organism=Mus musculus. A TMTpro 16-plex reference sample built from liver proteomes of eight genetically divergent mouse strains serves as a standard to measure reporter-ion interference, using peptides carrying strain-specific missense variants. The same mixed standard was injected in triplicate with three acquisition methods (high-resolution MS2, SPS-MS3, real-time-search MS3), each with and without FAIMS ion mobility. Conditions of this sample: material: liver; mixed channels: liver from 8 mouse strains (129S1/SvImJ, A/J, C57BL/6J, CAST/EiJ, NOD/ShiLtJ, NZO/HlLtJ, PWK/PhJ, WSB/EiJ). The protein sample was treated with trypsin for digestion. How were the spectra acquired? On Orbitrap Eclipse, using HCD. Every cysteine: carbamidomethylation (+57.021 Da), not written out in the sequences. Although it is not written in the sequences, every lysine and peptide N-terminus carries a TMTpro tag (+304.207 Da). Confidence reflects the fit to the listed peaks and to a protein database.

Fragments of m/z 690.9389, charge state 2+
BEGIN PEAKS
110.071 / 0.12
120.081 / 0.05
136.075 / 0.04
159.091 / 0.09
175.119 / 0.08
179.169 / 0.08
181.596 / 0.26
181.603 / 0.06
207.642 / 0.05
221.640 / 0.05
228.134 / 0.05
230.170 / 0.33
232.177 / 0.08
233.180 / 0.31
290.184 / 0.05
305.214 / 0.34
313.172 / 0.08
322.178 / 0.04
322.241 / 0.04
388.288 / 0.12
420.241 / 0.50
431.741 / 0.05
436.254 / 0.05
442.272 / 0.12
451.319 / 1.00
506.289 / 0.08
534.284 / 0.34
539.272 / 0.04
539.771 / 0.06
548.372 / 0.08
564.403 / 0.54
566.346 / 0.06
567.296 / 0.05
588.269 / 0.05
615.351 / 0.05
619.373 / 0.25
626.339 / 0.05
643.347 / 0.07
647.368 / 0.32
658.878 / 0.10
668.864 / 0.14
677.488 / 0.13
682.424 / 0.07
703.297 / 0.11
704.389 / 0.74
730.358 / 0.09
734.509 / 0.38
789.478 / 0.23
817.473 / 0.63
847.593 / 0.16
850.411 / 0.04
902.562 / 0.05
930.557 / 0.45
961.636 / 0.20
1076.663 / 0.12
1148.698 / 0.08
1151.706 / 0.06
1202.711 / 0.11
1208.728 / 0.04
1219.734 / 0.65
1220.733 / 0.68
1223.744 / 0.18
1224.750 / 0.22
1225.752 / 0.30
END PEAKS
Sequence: DNLGIIK (very strong, 99%)
Modified residues: only the fixed ones
Error: -0.1 ppm
Backbone bonds with an ion: 6 of 6
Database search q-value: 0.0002
From protein: Glycerol kinase (Gk, Q64516)
Protein's organism: Mus musculus
Neutral mass: 1379.863 Da
Order not fixed by the main ion series: none
Annotated peaks: 228.134 NL internal, 305.214 tag ion, 420.241 b1, 451.319 y1, 506.289 a2, 534.284 b2, 564.403 y2, 619.373 a3, 647.368 b3, 677.488 y3, 682.424 precursor-NH3++, 704.389 b4, 734.509 y4, 789.478 a5, 817.473 b5, 847.593 y5, 902.562 a6, 930.557 b6, 961.636 y6